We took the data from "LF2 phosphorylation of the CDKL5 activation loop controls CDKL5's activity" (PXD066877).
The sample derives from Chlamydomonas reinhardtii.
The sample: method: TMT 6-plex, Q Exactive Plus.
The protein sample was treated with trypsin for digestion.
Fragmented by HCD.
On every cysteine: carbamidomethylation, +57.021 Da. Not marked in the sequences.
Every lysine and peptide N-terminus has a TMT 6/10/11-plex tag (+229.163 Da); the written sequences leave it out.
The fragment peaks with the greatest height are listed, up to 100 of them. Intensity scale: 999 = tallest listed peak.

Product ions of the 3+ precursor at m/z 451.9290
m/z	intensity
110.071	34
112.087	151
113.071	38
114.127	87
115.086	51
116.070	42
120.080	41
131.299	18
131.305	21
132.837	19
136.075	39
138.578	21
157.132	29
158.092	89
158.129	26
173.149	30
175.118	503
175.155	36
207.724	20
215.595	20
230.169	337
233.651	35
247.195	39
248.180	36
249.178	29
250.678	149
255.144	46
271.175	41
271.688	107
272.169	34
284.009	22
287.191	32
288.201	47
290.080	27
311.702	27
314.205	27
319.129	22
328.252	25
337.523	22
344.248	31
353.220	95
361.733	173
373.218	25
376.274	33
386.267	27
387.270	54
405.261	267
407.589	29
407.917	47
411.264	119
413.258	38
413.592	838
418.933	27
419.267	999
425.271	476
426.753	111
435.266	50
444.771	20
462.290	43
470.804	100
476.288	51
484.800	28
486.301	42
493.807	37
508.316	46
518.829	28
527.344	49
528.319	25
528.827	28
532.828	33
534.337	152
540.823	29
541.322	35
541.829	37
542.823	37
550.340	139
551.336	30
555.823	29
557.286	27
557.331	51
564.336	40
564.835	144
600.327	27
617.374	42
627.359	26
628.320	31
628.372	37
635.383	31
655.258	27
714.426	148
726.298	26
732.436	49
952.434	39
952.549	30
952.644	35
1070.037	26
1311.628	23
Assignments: 175.12 [y1 +R], 288.20 [y2 +L], 387.27 [y3 +V], 534.34 [y4 +F], 386.27 [b1 +R], 271.69 [b2 2+ +R], 158.09 [y1-NH3], 271.18 [y2-NH3], 617.37 [y5-H3PO4], 714.43 [y6-H3PO4], 311.70 [b3-NH3 2+], 361.73 [b4-H3PO4 2+], 435.27 [b5-H3PO4 2+], 484.80 [b6-H3PO4 2+], 419.27 [precursor-H3PO4 3+], 112.09 [immonium R-NH3], 120.08 [immonium F], 230.17 [tag ion]
Proposed peptides: {"RRPT[+79.9663]FVLR": "high"}
Modifications: phosphorylation on T4
Formula: C55[13C]4H102N18[15N]O15P
Mass error: +0.5 ppm
Explained intensity: 39%
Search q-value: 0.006
Protein: Flagellar radial spoke protein 3 (RSP3, P12759)
Location: 353-360
Organism: Chlamydomonas reinhardtii
Residues the ladder does not order: P3-T4